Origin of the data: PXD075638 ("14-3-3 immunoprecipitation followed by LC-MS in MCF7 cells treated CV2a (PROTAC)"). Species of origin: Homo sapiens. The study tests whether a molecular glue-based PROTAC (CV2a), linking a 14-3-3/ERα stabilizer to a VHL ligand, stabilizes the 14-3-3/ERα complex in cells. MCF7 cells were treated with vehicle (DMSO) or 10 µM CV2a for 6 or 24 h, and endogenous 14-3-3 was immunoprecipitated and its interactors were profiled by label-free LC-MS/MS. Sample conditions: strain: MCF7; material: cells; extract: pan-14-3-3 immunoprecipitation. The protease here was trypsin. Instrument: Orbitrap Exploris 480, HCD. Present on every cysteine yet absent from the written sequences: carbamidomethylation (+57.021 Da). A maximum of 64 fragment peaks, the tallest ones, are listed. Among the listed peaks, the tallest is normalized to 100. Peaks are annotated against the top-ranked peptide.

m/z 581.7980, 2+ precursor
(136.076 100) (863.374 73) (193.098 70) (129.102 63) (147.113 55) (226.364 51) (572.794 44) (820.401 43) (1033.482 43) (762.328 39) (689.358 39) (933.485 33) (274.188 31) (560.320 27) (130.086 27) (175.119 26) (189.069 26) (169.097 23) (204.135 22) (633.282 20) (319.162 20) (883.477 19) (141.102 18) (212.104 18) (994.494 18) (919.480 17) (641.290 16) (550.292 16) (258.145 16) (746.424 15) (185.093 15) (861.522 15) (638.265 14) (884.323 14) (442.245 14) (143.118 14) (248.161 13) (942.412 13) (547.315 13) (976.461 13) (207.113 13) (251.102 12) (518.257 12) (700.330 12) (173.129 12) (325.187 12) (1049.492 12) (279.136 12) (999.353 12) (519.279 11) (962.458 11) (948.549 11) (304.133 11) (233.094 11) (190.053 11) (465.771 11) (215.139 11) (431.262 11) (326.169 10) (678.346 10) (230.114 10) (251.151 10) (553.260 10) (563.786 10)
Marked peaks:
- y1, 175.119
- b2-H2O, 212.104
- b2, 230.114
- b3-H2O, 325.187
- b3-NH3, 326.169
- y5, 560.320
- prec-H2O^2+, 572.794
- y6, 689.358
- y7, 820.401
- y8, 933.485
Peptide matches:
- QTLMENGITR - 99%
Backbone bonds with an ion: 5 of 9
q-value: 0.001
Protein: Phosphoinositide 3-kinase regulatory subunit 4 (PIK3R4, Q99570)
Protein's organism: Homo sapiens
Residues whose order the peaks leave open: Q1-T2, N6-T9
Apparently also in the isolation window: MGLTEDEDVR [z=2] - b2 189.069, y2 274.188, y4 518.257, y5 633.282, y6 762.328, y7 863.374, y8 976.461, y9 1033.482